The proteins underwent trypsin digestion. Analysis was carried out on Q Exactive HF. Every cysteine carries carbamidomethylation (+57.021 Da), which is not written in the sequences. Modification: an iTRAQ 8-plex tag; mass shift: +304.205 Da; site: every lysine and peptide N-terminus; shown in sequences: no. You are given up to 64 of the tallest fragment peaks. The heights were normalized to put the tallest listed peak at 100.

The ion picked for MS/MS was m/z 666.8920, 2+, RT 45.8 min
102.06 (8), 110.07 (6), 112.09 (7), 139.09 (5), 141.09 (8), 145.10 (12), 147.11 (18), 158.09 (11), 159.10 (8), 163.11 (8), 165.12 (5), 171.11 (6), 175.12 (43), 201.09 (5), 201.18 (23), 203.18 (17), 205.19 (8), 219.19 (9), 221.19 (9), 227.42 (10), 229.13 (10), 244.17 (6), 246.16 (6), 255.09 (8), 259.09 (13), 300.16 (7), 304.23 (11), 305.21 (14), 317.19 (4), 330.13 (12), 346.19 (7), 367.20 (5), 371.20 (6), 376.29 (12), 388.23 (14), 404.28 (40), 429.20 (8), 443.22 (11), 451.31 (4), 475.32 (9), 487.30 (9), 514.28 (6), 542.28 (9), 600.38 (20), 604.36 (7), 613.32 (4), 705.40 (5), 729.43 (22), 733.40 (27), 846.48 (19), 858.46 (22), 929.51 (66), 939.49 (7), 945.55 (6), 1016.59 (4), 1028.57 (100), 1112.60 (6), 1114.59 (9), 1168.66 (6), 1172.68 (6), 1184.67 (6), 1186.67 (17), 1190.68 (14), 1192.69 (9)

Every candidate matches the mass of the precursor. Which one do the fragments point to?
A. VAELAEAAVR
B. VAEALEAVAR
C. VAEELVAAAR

Candidate C. Matched b and y ions per candidate: 7 for A, 8 for B and 16 for C.

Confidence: 99%
Marked peaks:
175.12 → y(1)
246.16 → y(2)
317.19 → y(3)
388.23 → y(4)
487.30 → y(5)
600.38 → y(6)
729.43 → y(7)
858.46 → y(8)
929.51 → y(9)
404.28 → b(1)
475.32 → b(2)
604.36 → b(3)
733.40 → b(4)
846.48 → b(5)
945.55 → b(6)
1016.59 → b(7)
158.09 → y(1)-NH3
229.13 → y(2)-NH3
300.16 → y(3)-NH3
371.20 → y(4)-NH3
376.29 → a(1)
705.40 → a(4)
171.11 → internal VA
201.09 → internal AE
259.09 → internal EE
330.13 → internal AEE
443.22 → internal AEEL
102.06 → imm E
112.09 → imm R-NH3